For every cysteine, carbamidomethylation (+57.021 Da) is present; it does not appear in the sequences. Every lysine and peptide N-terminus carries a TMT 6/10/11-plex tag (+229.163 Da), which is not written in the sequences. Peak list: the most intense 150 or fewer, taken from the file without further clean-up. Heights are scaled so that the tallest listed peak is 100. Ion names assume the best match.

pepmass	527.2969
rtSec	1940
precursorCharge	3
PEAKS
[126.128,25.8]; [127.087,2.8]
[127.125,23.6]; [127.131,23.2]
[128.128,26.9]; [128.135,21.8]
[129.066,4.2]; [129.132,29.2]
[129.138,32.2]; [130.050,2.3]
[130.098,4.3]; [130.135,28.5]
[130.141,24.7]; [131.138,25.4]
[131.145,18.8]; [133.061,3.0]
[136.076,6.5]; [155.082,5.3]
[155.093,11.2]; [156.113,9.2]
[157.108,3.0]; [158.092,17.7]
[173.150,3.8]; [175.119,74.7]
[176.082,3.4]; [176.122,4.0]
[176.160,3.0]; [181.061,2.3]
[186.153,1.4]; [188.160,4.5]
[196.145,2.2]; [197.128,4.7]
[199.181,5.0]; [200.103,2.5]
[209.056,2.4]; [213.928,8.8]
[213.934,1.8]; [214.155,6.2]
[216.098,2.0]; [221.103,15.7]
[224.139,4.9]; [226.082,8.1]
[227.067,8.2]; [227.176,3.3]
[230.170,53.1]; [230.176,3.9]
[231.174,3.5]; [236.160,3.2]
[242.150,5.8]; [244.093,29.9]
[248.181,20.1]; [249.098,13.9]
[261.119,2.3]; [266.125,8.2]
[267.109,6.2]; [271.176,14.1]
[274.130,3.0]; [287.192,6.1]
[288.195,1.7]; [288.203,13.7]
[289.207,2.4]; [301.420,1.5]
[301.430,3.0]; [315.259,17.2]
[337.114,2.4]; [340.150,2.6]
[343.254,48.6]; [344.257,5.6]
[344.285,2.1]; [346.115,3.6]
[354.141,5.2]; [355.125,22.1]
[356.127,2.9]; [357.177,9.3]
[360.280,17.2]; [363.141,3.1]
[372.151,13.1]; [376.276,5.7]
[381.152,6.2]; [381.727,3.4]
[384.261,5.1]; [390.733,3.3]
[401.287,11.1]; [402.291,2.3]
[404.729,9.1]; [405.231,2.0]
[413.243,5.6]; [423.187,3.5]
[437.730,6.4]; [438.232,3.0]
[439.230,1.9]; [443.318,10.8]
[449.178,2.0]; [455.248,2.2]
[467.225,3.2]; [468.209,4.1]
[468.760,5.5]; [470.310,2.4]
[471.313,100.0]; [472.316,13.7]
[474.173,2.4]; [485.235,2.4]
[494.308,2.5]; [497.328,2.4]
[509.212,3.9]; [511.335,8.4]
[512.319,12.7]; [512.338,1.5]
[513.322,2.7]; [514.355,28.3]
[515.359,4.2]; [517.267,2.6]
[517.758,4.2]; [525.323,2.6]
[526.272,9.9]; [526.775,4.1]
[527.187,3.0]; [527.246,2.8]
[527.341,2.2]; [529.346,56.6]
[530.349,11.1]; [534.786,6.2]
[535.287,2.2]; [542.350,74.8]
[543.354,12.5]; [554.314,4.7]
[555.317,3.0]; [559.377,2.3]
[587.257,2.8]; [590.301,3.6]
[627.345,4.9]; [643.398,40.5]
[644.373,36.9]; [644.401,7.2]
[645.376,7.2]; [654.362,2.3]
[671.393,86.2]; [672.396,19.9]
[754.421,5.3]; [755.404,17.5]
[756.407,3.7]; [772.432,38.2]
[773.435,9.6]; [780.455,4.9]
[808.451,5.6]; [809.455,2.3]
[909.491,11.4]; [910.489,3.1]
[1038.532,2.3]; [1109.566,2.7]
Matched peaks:
126.128 → reporter
127.125 → reporter
127.131 → reporter
128.128 → reporter
128.135 → reporter
129.132 → reporter
129.138 → reporter
130.135 → reporter
130.141 → reporter
131.138 → reporter
131.145 → reporter
157.108 → y1-H2O+
158.092 → y1-NH3+
175.119 → y1+
176.122 → y1+ 13C
199.181 → internal LL-CO
200.103 → internal QA
214.155 → internal QL-CO
216.098 → internal QD-CO
227.176 → internal LL
230.170 → intact tag
231.174 → intact tag 13C
242.150 → internal QL
244.093 → internal QD
249.098 → internal EH-H2O
266.125 → internal HQ
267.109 → internal EH
271.176 → y2-NH3+
288.203 → y2+
289.207 → y2+ 13C
315.259 → a1+
343.254 → b1+
344.257 → b1+ 13C
357.177 → internal DQL
372.151 → internal QDQ
381.152 → internal HQD
384.261 → y3-NH3+
401.287 → y3+
402.291 → y3+ 13C
404.729 → b5++
405.231 → b5++ 13C
443.318 → a2+
455.248 → y7++
468.760 → b6++
471.313 → b2+
472.316 → b2+ 13C
485.235 → internal QDQL
509.212 → internal HQDQ
511.335 → y4-H2O+
512.319 → y4-NH3+
512.338 → y4-H2O+ 13C
513.322 → y4-NH3+ 13C
514.355 → a3+
515.359 → a3+ 13C
517.267 → b7-H2O++
517.758 → b7-NH3++
525.323 → b3-NH3+
529.346 → y4+
530.349 → y4+ 13C
542.350 → b3+
543.354 → b3+ 13C
590.301 → b8++
627.345 → y5-NH3+
643.398 → a4+
644.373 → y5+
644.401 → a4+ 13C
645.376 → y5+ 13C
654.362 → b4-NH3+
671.393 → b4+
672.396 → b4+ 13C
754.421 → y6-H2O+
755.404 → y6-NH3+
756.407 → y6-NH3+ 13C
772.432 → y6+
773.435 → y6+ 13C
780.455 → a5+
808.451 → b5+
809.455 → b5+ 13C
909.491 → y7+
910.489 → y7+ 13C
1038.532 → y8+
1109.566 → y9+
Candidate: LQAEHQDQLLR
Match confidence: 99%
Mods: only the fixed ones
Theoretical neutral mass: 1578.8681 Da
Share of listed intensity explained: 81%
Bond coverage: 10 of 10
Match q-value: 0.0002
Species: Mus musculus
Precursor neutral mass: 1578.869 Da
Stretches of unproven order: none

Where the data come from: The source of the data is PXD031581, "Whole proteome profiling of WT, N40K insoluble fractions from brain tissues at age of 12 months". Source species: Mus musculus. The sample: run type: fraction series; material: hippocampus; time: 12 months of age; extract: RIPA-insoluble fraction (8 M urea, 2% SDS); tmt mix: wild type and N40K transgenic; fraction: 36. Digestion of the proteins employed trypsin. The spectra come from Q Exactive HF, and fragmentation was by HCD.